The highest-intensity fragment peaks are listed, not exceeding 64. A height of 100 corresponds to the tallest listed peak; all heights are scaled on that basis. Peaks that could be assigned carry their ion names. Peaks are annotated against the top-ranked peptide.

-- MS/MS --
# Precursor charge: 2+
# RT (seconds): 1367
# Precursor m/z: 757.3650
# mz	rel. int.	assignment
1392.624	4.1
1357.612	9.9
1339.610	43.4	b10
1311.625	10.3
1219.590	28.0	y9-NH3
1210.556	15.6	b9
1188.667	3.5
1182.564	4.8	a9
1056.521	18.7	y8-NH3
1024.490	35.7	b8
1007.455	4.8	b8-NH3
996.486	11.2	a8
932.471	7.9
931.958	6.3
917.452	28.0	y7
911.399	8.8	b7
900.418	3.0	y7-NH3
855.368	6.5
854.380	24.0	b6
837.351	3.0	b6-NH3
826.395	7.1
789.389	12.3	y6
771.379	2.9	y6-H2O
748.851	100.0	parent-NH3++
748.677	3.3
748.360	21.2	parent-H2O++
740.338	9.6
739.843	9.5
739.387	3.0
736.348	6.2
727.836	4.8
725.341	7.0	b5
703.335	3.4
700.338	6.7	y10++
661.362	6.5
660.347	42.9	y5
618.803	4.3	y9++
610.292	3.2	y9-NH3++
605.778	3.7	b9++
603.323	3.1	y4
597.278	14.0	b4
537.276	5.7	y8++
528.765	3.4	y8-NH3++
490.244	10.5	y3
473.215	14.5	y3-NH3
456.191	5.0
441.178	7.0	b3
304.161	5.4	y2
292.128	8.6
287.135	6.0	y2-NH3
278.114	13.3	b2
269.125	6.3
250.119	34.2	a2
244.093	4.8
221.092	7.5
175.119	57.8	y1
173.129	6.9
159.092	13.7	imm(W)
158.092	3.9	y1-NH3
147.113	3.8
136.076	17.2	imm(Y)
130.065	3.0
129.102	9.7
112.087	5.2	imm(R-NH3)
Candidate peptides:
1. NYYRQEGIWER: very strong
Elemental formula: C68H96N20O20
Precursor error: +3.0 ppm
Explained intensity: 80%
Bond coverage: 10 of 10
Species: Cellulophaga lytica

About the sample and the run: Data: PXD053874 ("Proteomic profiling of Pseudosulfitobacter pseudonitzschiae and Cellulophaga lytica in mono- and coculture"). Organisms in this study: Cellulophaga lytica and Pseudosulfitobacter pseudonitzschiae. Sample conditions: material: cells from agar colonies; medium: RMAR agar (1.2% agar). The proteins had been digested by trypsin. Acquisition details: instrument Orbitrap Exploris 480, fragmentation HCD.